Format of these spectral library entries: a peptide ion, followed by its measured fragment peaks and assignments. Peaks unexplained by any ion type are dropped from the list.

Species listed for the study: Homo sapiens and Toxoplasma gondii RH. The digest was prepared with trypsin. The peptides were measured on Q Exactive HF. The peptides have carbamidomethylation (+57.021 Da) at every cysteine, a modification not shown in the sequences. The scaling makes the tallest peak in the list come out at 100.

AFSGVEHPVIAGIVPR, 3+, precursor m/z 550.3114
<pre>
    (110.072, 4) = H immonium
    (120.081, 8) = F immonium
    (158.093, 2) = y1-NH3
    (175.119, 10) = y1
    (191.118, 4) = a2
    (242.152, 2) = int(IAG)
    (255.146, 6) = y2-NH3
    (272.172, 7) = y2
    (371.241, 3) = y3
    (541.347, 4) = y5
    (612.385, 11) = y6
    (725.470, 12) = y7
    (824.544, 8) = y8
    (921.588, 100) = y9
</pre>
Confidence in the match: 99%

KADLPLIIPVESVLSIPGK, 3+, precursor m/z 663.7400
<pre>
    (169.134, 5) = int(PV-CO)
    (197.129, 4) = int(PV)
    (204.135, 2) = y2
    (211.144, 2) = int(LP)
    (283.177, 1) = y3-H2O
    (301.188, 34) = y3
    (316.152, 1) = int(VES)
    (324.228, 6) = int(LPL)
    (326.172, 9) = int(DLP)
    (387.223, 1) = int(SVLS)
    (400.257, 1) = a4
    (413.203, 6) = int(PVES)
    (414.272, 5) = y4
    (428.249, 8) = b4
    (437.313, 3) = int(LPLI)
    (439.257, 4) = int(DLPL)
    (484.278, 2) = y5-NH3
    (501.304, 7) = y5
    (508.281, 2) = b5-NH3
    (512.273, 4) = int(PVESV)
    (525.303, 4) = b5
    (610.395, 7) = a6
    (614.387, 13) = y6
    (620.378, 5) = b6-H2O
    (625.356, 8) = int(PVESVL)
    (638.389, 46) = b6
    (723.478, 16) = a7
    (733.459, 4) = b7-H2O
    (751.472, 100) = b7
    (800.491, 12) = y8
    (836.558, 11) = a8
    (864.555, 79) = b8
    (929.530, 31) = y9
    (1028.595, 12) = y10
    (1125.653, 39) = y11
    (1258.737, 14) = b12-H2O
</pre>
Confidence in the match: 99%

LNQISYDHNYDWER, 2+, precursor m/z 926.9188
<pre>
    (175.119, 2) = y1
    (228.135, 3) = b2
    (243.109, 2) = int(NQ)
    (339.167, 2) = b3-NH3
    (356.194, 8) = b3
    (490.242, 17) = y3
    (510.222, 2) = y7^2
    (530.199, 2) = int(YDHN)
    (567.732, 1) = y8^2
    (605.268, 4) = y4
    (692.779, 7) = y10^2
    (749.323, 4) = y11^2
    (768.330, 8) = y5
    (804.846, 10) = y12-NH3^2
    (865.351, 3) = y6-NH3
    (882.376, 18) = y6
    (1002.408, 3) = y7-NH3
    (1019.435, 56) = y7
    (1117.436, 5) = y8-NH3
    (1134.463, 28) = y8
    (1297.527, 26) = y9
    (1363.592, 5) = b11
    (1366.542, 13) = y10-H2O
    (1384.560, 100) = y10
    (1497.655, 24) = y11
</pre>
Confidence in the match: 99%